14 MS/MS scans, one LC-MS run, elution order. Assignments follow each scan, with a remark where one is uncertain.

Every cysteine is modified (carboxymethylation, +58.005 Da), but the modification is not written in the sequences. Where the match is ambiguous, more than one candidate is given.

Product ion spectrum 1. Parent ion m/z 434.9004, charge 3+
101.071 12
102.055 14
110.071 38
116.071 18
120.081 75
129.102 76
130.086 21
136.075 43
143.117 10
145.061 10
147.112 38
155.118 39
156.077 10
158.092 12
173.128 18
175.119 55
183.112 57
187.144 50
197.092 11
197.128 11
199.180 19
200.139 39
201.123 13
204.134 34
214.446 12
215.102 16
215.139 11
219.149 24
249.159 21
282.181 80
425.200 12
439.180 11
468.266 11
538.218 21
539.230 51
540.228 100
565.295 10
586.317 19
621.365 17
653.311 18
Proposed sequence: NILLDEHGHVR
Certainty: speculative, 30%
Other candidates: ALRGVSFFDYK - speculative, 10%
Different peptides fit this precursor.
What each peak is (top candidate): 175.12 is y1; 468.27 is y4; 425.20 is y7^2; 158.09 is y1-NH3; 586.32 is y10-NH3^2; 200.14 is a2; 102.06 is Imm-E; 110.07 is Imm-H

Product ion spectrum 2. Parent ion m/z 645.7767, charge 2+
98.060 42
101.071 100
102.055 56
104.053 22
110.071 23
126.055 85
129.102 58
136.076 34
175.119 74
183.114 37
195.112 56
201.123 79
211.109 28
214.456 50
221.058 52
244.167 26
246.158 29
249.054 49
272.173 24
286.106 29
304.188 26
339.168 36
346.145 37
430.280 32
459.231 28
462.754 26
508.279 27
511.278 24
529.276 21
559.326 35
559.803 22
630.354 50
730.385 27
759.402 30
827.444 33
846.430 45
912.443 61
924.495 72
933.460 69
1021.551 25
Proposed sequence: SCEPGYSPTYK isolated at M+1
Certainty: fair, 70%
What each peak is: 508.28 is y4; 912.44 is y8; 249.05 is b2; 129.10 is y1-H2O; 221.06 is a2; 102.06 is Imm-E; 136.08 is Imm-Y

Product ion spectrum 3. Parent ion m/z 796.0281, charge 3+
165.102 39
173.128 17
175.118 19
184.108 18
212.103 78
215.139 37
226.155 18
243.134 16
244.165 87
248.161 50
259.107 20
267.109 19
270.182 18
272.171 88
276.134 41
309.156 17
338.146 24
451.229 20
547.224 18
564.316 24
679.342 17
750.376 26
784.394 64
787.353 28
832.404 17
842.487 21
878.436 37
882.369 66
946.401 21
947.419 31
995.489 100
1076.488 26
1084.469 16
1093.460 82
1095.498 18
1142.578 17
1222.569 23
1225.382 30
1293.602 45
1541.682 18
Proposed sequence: EHAIIDAQSEAGAPNPSTSAS[Phospho]PR
Certainty: fair, 65%
Other candidates: EHAIIDAQSEAGAPNPSTS[Phospho]ASPR - speculative, 15%; EHAIIDAQSEAGAPNPST[Phospho]SASPR - speculative, 10%; EHAIIDAQSEAGAPNPS[Phospho]TSASPR - speculative, 5%
Too few site-determining ions to place the modification firmly.
What each peak is (top candidate): 175.12 is y1; 272.17 is y2; 882.37 is y8; 1093.46 is y10; 267.11 is b2; 338.15 is b3; 451.23 is b4; 564.32 is b5; 679.34 is b6; 750.38 is b7; 878.44 is b8; 1222.57 is b12; 1293.60 is b13; 784.39 is y8-H3PO4; 995.49 is y10-H3PO4; 1076.49 is b10-H2O; 184.11 is int(PN-CO); 212.10 is int(PN); 309.16 is int(PNP)

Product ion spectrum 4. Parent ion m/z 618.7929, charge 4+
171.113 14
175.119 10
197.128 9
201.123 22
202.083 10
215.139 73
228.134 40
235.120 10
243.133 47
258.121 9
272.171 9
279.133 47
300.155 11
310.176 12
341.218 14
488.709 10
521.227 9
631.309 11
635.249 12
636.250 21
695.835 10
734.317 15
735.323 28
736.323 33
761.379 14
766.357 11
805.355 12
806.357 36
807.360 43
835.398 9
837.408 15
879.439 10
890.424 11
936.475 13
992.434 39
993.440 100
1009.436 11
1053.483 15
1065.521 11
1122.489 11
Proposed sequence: SNM[Oxidation]PHLSADIESAHIEREEYK
Certainty: tentative, 60%
What each peak is: 310.18 is y2; 631.31 is y10^2; 695.84 is y11^2; 202.08 is b2; 835.40 is y6-H2O; 936.48 is y16-H2O^2

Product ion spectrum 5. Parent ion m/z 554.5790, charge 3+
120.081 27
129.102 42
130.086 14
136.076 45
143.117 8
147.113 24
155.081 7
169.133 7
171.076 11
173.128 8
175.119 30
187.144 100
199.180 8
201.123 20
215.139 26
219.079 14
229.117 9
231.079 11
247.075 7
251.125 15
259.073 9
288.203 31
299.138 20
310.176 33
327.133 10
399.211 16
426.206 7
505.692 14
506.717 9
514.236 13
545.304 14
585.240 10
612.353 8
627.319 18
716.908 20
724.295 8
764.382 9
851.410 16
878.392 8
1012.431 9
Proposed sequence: TIMFGPDKCGEDYK
Certainty: fair, 80%
What each peak is: 147.11 is y1; 310.18 is y2; 585.24 is y10^2; 724.30 is y12^2; 215.14 is b2; 129.10 is y1-H2O; 130.09 is y1-NH3; 187.14 is a2; 155.08 is int(GP); 120.08 is Imm-F; 136.08 is Imm-Y

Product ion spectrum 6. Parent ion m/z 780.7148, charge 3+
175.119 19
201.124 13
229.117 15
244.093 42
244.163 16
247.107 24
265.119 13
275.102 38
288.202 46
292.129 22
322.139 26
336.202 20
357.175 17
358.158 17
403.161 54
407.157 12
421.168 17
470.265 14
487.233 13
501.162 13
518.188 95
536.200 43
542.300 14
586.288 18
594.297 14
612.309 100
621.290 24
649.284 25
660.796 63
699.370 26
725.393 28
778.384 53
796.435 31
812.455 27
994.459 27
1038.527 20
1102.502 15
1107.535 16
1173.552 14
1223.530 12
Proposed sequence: KDDGGIIICEAQNQALPSGHSK isolated at M+1
Certainty: good, 90%
What each peak is: 612.31 is y6; 725.39 is y7; 796.44 is y8; 1038.53 is y10; 586.29 is b6; 699.37 is b7; 812.46 is b8; 487.23 is b9^2; 1102.50 is b10; 1173.55 is b11; 594.30 is y6-H2O

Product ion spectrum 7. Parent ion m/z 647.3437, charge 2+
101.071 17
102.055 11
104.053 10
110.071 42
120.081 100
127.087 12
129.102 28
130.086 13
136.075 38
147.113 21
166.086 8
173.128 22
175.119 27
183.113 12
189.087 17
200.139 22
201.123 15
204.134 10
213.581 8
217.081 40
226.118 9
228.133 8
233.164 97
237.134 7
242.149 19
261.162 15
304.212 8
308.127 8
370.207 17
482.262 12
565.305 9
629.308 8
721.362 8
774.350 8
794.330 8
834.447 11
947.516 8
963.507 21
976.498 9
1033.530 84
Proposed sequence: FIGGSENTLSLR
Certainty: tentative, 50%
What each peak is: 175.12 is y1; 976.50 is y9; 1033.53 is y10; 261.16 is b2; 565.31 is y11-NH3^2; 233.16 is a2; 173.13 is int(LS-CO); 183.11 is int(LS-H2O); 189.09 is int(SE-CO); 201.12 is int(LS); 217.08 is int(SE); 228.13 is int(IGG); 102.06 is Imm-E; 120.08 is Imm-F

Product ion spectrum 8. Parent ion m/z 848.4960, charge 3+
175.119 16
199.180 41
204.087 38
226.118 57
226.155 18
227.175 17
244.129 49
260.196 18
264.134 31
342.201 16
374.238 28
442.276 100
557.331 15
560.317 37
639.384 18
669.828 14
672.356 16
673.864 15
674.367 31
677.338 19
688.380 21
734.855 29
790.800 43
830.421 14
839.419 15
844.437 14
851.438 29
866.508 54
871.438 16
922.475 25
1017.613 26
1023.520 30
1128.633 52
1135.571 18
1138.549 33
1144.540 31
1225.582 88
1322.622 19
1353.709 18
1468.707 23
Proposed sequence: TAPGALTAKPPLAPKPGITVASGVTAR isolated at M+1
Certainty: tentative, 50%
What each peak is: 175.12 is y1; 1128.63 is y12; 866.51 is y18^2; 790.80 is y25^3; 844.44 is y9-NH3

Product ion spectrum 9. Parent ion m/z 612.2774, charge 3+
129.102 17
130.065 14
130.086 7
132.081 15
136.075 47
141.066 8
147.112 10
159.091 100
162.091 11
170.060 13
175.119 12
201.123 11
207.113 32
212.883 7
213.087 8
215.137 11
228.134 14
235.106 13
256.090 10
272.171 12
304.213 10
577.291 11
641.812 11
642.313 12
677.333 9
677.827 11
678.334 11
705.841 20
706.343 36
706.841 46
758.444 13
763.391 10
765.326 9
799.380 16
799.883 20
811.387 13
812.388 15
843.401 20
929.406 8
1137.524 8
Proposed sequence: GTDIM[Oxidation]YTGTLDCWRK isolated at M+1
Certainty: tentative, 60%
What each peak is: 147.11 is y1; 765.33 is y5; 1137.52 is y9; 129.10 is y1-H2O; 130.09 is y1-NH3; 141.07 is b2-H2O; 256.09 is b3-H2O; 136.08 is Imm-Y; 159.09 is Imm-W

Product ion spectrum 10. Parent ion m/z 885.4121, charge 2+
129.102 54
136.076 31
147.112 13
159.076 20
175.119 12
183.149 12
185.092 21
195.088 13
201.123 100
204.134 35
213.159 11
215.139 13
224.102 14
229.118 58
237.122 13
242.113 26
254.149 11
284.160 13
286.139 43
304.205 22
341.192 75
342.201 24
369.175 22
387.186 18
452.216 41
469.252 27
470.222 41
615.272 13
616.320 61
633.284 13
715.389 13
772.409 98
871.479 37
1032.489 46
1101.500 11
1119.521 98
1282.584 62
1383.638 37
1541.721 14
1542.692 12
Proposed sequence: DLGTTYSCVGVFQHGK
Certainty: firm, 99%
What each peak is: 147.11 is y1; 204.13 is y2; 341.19 is y3; 469.25 is y4; 616.32 is y5; 715.39 is y6; 772.41 is y7; 871.48 is y8; 1032.49 is y9; 1119.52 is y10; 1282.58 is y11; 1383.64 is y12; 229.12 is b2; 286.14 is b3; 387.19 is b4; 129.10 is y1-H2O; 1101.50 is y10-H2O; 369.18 is b4-H2O; 470.22 is b5-H2O; 633.28 is b6-H2O; 201.12 is a2; 159.08 is int(GT); 195.09 is int(HG); 136.08 is Imm-Y

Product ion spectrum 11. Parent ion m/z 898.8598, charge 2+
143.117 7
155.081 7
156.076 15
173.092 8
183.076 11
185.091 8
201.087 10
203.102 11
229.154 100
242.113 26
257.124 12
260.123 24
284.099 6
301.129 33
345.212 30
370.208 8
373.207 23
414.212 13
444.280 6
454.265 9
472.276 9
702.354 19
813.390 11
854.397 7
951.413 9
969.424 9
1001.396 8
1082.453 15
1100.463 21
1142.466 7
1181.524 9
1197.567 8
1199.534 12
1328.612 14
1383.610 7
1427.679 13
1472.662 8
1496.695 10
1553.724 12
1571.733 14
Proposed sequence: EAESCDCLQGFQLTH
Certainty: good, 90%
What each peak is: 156.08 is y1; 257.12 is y2; 370.21 is y3; 702.35 is y6; 201.09 is b2; 813.39 is y7-NH3; 183.08 is b2-H2O; 173.09 is a2

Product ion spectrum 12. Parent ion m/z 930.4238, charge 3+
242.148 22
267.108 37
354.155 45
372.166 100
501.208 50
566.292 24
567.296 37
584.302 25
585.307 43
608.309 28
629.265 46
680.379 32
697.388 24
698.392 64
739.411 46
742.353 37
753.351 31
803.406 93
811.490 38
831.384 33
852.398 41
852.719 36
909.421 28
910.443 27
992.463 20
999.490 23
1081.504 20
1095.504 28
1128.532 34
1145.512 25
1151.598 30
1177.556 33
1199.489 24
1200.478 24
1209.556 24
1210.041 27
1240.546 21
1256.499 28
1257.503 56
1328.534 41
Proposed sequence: AYHEQLSVAEITNACFEPANQM[Oxidation]VK and a sodium ion in place of a proton (+21.982 Da), position not fixed by the fragments
Certainty: tentative, 40%
What each peak is: 803.41 is y7; 1240.55 is y10; 1209.56 is y21^2; 372.17 is b3; 501.21 is b4; 629.27 is b5; 742.35 is b6; 999.49 is b9; 739.41 is y7-CH4SO; 1177.56 is y21-CH4SO^2; 354.16 is b3-H2O; 910.44 is b8-H2O

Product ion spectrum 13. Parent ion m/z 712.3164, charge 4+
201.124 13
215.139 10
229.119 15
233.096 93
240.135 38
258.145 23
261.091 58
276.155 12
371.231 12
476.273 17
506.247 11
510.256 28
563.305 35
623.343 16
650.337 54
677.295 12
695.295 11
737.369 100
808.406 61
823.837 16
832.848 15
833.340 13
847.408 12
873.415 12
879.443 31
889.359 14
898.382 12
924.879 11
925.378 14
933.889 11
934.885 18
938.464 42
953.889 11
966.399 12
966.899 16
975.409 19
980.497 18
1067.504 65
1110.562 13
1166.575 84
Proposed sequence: EKLCYVALDFEQEMATAASSSSLEK and a calcium ion in place of two protons (+37.947 Da), position not fixed by the fragments
Certainty: good, 90%
What each peak is: 276.16 is y2; 476.27 is y4; 563.31 is y5; 650.34 is y6; 737.37 is y7; 808.41 is y8; 879.44 is y9; 980.50 is y10; 934.89 is y17^2; 258.15 is b2; 371.23 is b3; 832.85 is b13^2; 933.89 is b15^2; 240.14 is b2-H2O; 677.30 is b5-H2O; 847.41 is b7-H2O; 823.84 is b13-H2O^2; 889.36 is b14-H2O^2; 924.88 is b15-H2O^2; 925.38 is b15-NH3^2; 975.41 is b16-H2O^2; 201.12 is int(SL); 229.12 is int(LD); 233.10 is int(EM-CO); 261.09 is int(EM)

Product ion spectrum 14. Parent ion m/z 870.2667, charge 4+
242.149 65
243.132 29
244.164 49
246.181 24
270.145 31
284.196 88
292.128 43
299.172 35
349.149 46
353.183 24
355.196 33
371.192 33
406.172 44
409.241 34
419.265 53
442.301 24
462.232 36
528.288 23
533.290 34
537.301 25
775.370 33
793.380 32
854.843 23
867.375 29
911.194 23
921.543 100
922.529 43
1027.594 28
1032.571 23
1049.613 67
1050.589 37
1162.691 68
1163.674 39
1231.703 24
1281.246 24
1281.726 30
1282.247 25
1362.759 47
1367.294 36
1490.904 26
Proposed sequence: LLGYQGIAVVM[Oxidation]EELLKIVKSLLQGTILQYVK isolated at M+2
Certainty: good, 90%
What each peak is: 246.18 is y2; 409.24 is y3; 537.30 is y4; 921.54 is y8; 1049.61 is y9; 1162.69 is y10; 1490.90 is y13; 1231.70 is y21^2; 1281.25 is y22^2; 911.19 is y24^3; 284.20 is b3; 1032.57 is y9-NH3; 242.15 is int(GIA); 299.17 is int(QGI); 349.15 is int(GYQ); 406.17 is int(GYQG); 442.30 is int(KSLL); 462.23 is int(LGYQ)

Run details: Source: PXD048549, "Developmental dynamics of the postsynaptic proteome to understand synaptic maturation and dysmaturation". Species listed for the study: Callithrix jacchus and Mus musculus. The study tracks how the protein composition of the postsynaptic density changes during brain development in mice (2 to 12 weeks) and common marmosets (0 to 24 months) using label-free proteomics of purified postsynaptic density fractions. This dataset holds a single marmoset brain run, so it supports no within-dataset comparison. Sample details: health: normal; time: adult; extract: postsynaptic density fraction. The proteins were cleaved with trypsin. Setup: Q Exactive HF-X, HCD.